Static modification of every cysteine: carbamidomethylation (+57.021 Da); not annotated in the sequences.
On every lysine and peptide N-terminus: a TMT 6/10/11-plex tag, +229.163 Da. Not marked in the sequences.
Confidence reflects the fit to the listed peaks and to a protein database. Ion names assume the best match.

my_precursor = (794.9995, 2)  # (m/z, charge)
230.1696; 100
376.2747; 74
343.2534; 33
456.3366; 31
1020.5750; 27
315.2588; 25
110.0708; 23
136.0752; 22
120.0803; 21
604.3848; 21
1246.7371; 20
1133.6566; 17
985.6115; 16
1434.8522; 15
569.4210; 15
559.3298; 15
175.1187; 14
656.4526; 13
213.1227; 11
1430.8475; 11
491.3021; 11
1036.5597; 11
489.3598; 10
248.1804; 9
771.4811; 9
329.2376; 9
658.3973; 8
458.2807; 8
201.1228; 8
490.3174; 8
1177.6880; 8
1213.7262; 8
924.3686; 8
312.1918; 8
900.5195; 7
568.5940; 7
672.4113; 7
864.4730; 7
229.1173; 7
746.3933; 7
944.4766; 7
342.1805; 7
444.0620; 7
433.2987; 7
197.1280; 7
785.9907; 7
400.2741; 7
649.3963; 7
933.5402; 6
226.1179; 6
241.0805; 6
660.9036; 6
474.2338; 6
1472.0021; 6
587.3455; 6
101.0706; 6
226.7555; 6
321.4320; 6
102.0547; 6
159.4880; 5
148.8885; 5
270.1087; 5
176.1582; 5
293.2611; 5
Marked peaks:
230.1696 → intact tag
376.2747 → y1
343.2534 → b1
456.3366 → b2
1020.5750 → y7
315.2588 → a1
604.3848 → y3
1246.7371 → y9
1133.6566 → y8
985.6115 → b7
569.4210 → b3
656.4526 → b4
491.3021 → y2
1213.7262 → b9
785.9907 → parent-H2O(2+)
933.5402 → y6
Candidate peptides: {"ILLSTLDLDK": "99%"}
Precursor mass error: -0.5 ppm
Matched intensity: 51%
Cleavages seen: 7 of 9
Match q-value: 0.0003
Neutral mass: 1587.984 Da

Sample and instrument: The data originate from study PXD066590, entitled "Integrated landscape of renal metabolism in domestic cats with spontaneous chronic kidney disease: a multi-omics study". This sample is of Felis catus origin. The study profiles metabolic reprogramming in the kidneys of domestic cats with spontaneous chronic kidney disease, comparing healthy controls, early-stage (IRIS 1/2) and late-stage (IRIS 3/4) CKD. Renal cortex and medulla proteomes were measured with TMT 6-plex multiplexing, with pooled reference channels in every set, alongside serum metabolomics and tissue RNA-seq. The sample: material: kidney cortex. Protease for the digest: trypsin. MS instrument: Orbitrap Fusion Lumos.